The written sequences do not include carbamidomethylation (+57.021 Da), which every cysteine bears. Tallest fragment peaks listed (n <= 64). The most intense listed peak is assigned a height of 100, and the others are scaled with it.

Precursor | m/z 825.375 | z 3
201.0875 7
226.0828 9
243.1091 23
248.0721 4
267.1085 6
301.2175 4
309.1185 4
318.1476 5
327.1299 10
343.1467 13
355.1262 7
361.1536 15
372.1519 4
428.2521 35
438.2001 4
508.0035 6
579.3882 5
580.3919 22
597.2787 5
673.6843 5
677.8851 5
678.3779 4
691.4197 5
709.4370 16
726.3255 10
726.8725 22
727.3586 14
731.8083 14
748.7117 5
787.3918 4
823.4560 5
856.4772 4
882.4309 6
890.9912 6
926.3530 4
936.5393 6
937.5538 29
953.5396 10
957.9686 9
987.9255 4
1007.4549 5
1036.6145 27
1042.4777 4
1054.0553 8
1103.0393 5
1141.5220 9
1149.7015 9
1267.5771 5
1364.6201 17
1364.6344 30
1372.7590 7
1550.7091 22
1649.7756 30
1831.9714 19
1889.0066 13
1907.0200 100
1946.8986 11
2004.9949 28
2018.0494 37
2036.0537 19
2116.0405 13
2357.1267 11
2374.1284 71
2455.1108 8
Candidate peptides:
1) GNAEGS[Phospho]S[Phospho]DEEGK[Label:2H(4)]LVIDEPAK[Label:2H(4)]EK[Label:2H(4)]: very likely, 90%
Elemental formula: C95H146[2H]12N26O46P2 | Calculated monoisotopic mass: 2473.1052 Da | Share of listed intensity explained: 23% | Bonds covered: 8 of 21 | From protein: Hepatoma-derived growth factor (HDGF, P51858) | Residues: 127-148 | Organism: Homo sapiens
Peak assignments: 226.08: b3-NH3 | 243.11: b3 | 301.22: int(PAK[Label:2H(4)]) | 355.13: b4-NH3 | 372.15: b4 | 580.39: y5 | 691.42: y6-H2O | 709.44: y6 | 856.48: y15 2+ | 890.99: y16-H3PO4 2+ | 937.55: y8 | 1036.61: y9 | 1103.04: y20-H3PO4 2+ | 1149.70: y10 | 2004.99: y18-H3PO4

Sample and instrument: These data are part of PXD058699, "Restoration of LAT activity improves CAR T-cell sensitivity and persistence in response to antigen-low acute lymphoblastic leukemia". The sample derives from Homo sapiens. Digestion of the proteins employed trypsin. Spectrometer: Q Exactive HF-X. Multiply charged fragments may be listed at their singly charged m/z, since the data were charge-deconvoluted.